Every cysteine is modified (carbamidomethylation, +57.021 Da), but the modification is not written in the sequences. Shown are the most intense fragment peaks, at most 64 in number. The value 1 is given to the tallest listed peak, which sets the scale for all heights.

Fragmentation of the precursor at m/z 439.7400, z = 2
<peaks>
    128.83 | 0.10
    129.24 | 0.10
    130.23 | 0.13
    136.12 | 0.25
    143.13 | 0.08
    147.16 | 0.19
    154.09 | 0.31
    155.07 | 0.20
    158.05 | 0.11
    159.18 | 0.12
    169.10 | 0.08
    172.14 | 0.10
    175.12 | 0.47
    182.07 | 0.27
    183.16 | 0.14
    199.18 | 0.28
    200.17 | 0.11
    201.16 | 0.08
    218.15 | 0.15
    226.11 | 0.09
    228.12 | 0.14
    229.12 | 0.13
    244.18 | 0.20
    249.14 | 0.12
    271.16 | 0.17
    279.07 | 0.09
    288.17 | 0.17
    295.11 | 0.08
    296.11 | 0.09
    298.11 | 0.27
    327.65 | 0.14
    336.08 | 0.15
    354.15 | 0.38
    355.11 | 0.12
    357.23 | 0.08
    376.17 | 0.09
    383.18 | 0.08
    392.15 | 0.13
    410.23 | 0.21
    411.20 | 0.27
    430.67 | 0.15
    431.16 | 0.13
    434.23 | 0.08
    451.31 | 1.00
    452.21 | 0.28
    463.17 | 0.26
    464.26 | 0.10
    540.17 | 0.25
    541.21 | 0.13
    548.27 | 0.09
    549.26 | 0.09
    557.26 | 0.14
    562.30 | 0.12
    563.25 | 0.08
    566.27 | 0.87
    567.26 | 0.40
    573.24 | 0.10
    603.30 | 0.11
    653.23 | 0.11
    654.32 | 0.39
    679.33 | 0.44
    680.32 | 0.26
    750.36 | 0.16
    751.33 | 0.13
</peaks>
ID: QALDYLR, probability 0.99
Modifications: none | Elemental formula: C39H63N11O12 | Calculated mass: 877.4658 Da | Cleavages seen: 6 of 6 | Source protein: Adenylosuccinate synthetase (purA, Q10ZD0) | Protein positions: 392-398 | Organism: Trichodesmium erythraeum | Precursor neutral mass: 877.465 Da | Residues the ladder does not order: none
Ions assigned: 175.12: y1, 288.17: y2, 451.31: y3, 566.27: y4, 679.33: y5, 750.36: y6, 158.05: y1-NH3, 271.16: y2-NH3, 434.23: y3-NH3, 548.27: y4-H2O, 182.07: b2-H2O, 295.11: b3-H2O, 296.11: b3-NH3, 410.23: b4-H2O, 411.20: b4-NH3, 573.24: b5-H2O, 172.14: a2, 430.67: parent-H2O²⁺, 136.12: imm Y, 452.21: y3 M+1, 567.26: y4 M+1

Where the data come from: The sample was prepared from Trichodesmium erythraeum IMS101. Sample details: strain: IMS101. Digestion protease: trypsin. Instrument of acquisition: Orbitrap Fusion. The fragment scans are low resolution (about ±0.5 m/z).